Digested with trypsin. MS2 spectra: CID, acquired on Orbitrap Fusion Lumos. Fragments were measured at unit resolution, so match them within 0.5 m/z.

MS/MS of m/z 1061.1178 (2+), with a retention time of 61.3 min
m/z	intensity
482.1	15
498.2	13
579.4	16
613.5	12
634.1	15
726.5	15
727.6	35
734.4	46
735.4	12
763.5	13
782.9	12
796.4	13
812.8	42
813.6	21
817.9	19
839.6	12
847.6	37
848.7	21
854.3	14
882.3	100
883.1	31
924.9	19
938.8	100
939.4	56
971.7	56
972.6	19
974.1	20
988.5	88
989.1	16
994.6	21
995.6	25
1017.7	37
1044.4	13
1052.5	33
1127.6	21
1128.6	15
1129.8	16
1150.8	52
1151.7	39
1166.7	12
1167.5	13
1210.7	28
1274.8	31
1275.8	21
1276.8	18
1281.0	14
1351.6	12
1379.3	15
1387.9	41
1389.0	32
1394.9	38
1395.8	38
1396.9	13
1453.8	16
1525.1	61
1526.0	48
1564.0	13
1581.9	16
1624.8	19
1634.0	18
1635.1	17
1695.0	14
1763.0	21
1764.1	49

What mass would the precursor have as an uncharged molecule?
Result 2120.221 Da; calc: (m/z − 1.00728) × 2.

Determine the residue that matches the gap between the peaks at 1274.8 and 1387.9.
That is a gap of 113.1, so it matches leucine or isoleucine (L/I) (residue mass 113.1).

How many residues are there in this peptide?
Residues: 19.

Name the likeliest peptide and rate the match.
VGLVEVHLFRPFPAAEIVK
Conf.: high, 99%

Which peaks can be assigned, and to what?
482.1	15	?
498.2	13	?
579.4	16	b_6-18
613.5	12	y_6-17
634.1	15	?
726.5	15	?
727.6	35	y_7
734.4	46	?
735.4	12	?
763.5	13	?
782.9	12	?
796.4	13	?
812.8	42	y_14^2
813.6	21	?
817.9	19	?
839.6	12	?
847.6	37	b_8
848.7	21	b_8 isotope
854.3	14	?
882.3	100	b_16^2
883.1	31	?
924.9	19	?
938.8	100	b_17^2
939.4	56	?
971.7	56	y_9
972.6	19	y_9 isotope
974.1	20	y_17-18^2
988.5	88	b_18^2
989.1	16	?
994.6	21	b_9
995.6	25	?
1017.7	37	?
1044.4	13	?
1052.5	33	p-18^2
1127.6	21	y_10
1128.6	15	y_10 isotope
1129.8	16	?
1150.8	52	b_10
1151.7	39	b_10 isotope
1166.7	12	?
1167.5	13	?
1210.7	28	?
1274.8	31	y_11
1275.8	21	y_11 isotope
1276.8	18	?
1281.0	14	?
1351.6	12	?
1379.3	15	?
1387.9	41	y_12
1389.0	32	y_12 isotope
1394.9	38	b_12
1395.8	38	b_12 isotope
1396.9	13	?
1453.8	16	?
1525.1	61	y_13
1526.0	48	y_13 isotope
1564.0	13	?
1581.9	16	?
1624.8	19	?
1634.0	18	b_15
1635.1	17	b_15 isotope
1695.0	14	?
1763.0	21	b_16
1764.1	49	?

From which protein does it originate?
Pyruvate-flavodoxin oxidoreductase (L860_08700, A0A9X5R0A4), residues 297 to 315; the same sequence is also encoded elsewhere (other genes: 1).

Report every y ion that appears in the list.
y7, y9, y10, y11, y12, y13 and y14.

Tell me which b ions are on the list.
b8, b9, b10, b12, b15, b16, b17 and b18.